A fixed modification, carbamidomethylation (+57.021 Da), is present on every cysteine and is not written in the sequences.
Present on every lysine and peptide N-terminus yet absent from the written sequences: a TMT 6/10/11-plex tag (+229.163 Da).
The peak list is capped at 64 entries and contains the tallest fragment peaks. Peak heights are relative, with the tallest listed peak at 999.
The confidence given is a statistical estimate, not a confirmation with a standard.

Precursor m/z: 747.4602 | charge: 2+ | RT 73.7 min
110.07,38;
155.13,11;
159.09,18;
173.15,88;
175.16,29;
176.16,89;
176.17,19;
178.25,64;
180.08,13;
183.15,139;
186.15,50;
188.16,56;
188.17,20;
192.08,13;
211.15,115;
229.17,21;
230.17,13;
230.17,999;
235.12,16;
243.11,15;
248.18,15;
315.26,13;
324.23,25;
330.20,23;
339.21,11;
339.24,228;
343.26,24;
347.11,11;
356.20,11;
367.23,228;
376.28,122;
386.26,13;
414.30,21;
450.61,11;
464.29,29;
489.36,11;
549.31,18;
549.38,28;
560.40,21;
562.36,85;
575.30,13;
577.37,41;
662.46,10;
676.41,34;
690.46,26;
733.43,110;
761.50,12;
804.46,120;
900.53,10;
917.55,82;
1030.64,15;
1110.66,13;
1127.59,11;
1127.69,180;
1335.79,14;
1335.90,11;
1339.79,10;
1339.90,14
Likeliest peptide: HPIIAGNWK
Confidence: 0.99
Share of listed intensity explained: 78%
Backbone bonds with an ion: 8 of 8
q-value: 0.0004
Neutral mass: 1492.906 Da
Labelled peaks:
110.07  imm. H
159.09  imm. W
183.15  internal PI-CO
211.15  internal PI
230.17  whole tag
243.11  internal AGN
324.23  internal PII
339.24  a1
356.20  internal IAGN
367.23  b1
376.28  y1
464.29  b2
549.38  a3
562.36  y2
577.37  b3
662.46  a4
676.41  y3
690.46  b4
733.43  y4
761.50  b5
804.46  y5
900.53  y6-NH3
917.55  y6
1030.64  y7
1110.66  y8-NH3
1127.69  y8

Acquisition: The sample was taken from Desulfitobacterium hafniense DCB-2. The sample: strain: DCB-2; material: cells; extract: OFF-Gel peptide fraction; fraction: 12. Enzyme: trypsin. Data were collected with HCD fragmentation on Orbitrap Fusion Lumos.